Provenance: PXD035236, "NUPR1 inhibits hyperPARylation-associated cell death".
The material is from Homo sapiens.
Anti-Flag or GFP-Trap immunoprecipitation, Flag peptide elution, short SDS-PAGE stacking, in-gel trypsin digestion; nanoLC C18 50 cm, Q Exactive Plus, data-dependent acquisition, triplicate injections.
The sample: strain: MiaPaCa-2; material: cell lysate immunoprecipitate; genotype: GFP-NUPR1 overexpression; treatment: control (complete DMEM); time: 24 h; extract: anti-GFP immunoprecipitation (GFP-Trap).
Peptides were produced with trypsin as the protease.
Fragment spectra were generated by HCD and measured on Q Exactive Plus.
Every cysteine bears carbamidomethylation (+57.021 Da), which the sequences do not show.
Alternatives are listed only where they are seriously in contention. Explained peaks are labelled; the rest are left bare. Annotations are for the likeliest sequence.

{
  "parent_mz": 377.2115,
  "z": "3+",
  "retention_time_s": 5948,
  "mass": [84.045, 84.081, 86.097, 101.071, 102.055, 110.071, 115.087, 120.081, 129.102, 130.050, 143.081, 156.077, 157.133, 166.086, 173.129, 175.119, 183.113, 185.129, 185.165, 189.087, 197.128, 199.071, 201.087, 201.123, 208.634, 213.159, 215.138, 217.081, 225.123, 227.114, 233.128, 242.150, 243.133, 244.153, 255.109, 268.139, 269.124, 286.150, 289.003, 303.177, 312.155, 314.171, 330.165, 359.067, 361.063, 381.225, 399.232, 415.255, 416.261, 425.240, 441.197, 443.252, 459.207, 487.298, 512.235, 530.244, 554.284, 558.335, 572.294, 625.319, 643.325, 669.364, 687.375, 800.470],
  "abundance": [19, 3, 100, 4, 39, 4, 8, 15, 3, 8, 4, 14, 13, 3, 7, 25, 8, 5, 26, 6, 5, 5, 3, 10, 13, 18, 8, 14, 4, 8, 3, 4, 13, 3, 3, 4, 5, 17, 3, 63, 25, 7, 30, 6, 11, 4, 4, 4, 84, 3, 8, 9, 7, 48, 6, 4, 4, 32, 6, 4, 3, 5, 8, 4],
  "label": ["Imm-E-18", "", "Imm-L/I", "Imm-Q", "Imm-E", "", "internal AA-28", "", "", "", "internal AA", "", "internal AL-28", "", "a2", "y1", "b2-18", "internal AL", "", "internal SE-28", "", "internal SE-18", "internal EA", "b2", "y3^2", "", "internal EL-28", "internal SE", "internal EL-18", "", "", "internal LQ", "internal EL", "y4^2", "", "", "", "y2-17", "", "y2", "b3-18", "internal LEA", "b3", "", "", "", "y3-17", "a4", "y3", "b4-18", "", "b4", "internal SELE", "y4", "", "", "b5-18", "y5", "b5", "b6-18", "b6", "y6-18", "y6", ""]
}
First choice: LSELEAALQR, probability 99%
Mods: none
Error: -1.1 ppm
Explained intensity: 80%
Cleavages seen: 8 of 9
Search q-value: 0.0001
Protein: Keratin, type II cytoskeletal 8 (KRT8, P05787)
Location: 353-362
Neutral mass: 1128.613 Da